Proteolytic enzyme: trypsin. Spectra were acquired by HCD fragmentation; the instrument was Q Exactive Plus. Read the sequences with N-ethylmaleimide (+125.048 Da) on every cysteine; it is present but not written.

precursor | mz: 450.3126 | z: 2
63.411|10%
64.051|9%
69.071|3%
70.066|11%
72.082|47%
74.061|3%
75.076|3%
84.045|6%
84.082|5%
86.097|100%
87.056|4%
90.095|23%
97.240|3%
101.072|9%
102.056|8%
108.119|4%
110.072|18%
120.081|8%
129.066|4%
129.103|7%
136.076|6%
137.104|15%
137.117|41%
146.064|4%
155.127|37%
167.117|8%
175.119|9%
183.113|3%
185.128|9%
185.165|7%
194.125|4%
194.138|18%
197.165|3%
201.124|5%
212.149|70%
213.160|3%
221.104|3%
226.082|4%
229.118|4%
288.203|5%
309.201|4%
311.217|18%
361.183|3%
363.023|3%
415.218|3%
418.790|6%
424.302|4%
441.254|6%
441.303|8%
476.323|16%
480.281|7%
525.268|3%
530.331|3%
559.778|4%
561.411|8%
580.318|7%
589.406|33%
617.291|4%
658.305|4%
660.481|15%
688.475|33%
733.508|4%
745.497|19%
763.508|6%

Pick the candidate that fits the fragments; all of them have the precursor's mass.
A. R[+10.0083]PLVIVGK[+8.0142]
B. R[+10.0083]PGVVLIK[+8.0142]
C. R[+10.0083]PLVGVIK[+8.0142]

Final answer: A, R[+10.0083]PLVIVGK[+8.0142].

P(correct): 99%
Assignments: 155.127 y1+ | 212.149 y2+ | 311.217 y3+ | 424.302 y4+ | 733.508 y7+ | 476.323 b4+ | 589.406 b5+ | 688.475 b6+ | 745.497 b7+ | 137.117 y1-H2O+ | 194.138 y2-H2O+ | 561.411 a5+ | 660.481 a6+ | 441.303 precursor-H2O++ | 185.165 int LV-CO | 213.160 int LV | 70.066 P immonium | 72.082 V immonium | 86.097 L/I immonium